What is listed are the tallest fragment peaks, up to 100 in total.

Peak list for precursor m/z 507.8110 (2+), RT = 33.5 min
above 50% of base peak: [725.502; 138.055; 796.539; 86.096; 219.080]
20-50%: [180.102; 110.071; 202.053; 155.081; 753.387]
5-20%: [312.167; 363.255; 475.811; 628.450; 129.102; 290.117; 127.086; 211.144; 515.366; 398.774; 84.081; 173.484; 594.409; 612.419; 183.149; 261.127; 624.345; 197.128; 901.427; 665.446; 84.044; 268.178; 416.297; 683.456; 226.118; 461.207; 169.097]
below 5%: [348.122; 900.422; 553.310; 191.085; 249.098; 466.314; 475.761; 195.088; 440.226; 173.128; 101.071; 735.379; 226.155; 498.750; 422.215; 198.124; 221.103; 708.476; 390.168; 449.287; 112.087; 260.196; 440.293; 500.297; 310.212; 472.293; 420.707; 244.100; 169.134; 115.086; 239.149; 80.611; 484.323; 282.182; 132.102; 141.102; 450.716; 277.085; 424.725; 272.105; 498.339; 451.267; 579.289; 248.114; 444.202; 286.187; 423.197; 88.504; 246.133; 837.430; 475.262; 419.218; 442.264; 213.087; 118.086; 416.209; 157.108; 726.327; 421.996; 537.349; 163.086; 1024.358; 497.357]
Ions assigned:
- y1 +I, 132.102
- y2 +K, 260.196
- y3 +R, 416.297
- y4 +V, 515.366
- y5 +L, 628.450
- y6 +P, 725.502
- y6++, 363.255
- y7 +A, 796.539
- y7++, 398.774
- y8++ +M[Oxidation], 472.293
- b2 +AM[Oxidation], 219.080
- b3 +A, 290.117
- b8++, 442.264
- y4-H2O, 497.357
- y4-NH3, 498.339
- y6-NH3, 708.476
- y8-CH4SO++, 440.293
- b2-CH4SO, 155.081
- b3-CH4SO, 226.118
- b3-H2O, 272.105
- a2, 191.085
- p-CH4SO++, 475.811
- int APL, 282.182
- int PLV, 310.212
- int PLVR, 466.314
- int PLVRK, 594.409
- imm K-NH3, 84.081
- imm L/I, 86.096
- imm R-NH3, 112.087
Top hit: AM[Oxidation]APLVRKI (very high, 99%)
PTMs: oxidation on M2
Molecular formula: C45H83N13O11S
Monoisotopic mass: 1013.6056 Da
Cleavages seen: 8 of 8
Protein: Neuronal acetylcholine receptor subunit alpha-5 (CHRNA5, P30532)
Location: 347-355
Another precursor seems to contribute: IM[Oxidation]EAIQHGV/2 at m/z 507.26, with y1 118.086, b2 261.127, y3 312.167, b3 390.168, y4 440.226, b4 461.207, y5 553.310, y6 624.345, y7 753.387, y8 900.422

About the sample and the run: The origin of the sample is Homo sapiens. Sample details: run type: fraction series; strain: SK-N-MC expressing HLA-A*02:01; material: cells; health: Ewing sarcoma; treatment: interferon gamma; dose: 100 IU/mL; time: 24 h; extract: HLA class I peptides (bb7.2 immunoprecipitation); fraction: 9. The analysis was done without digesting the sample with a protease. Instrument used: Orbitrap Fusion. Fragmentation used: HCD.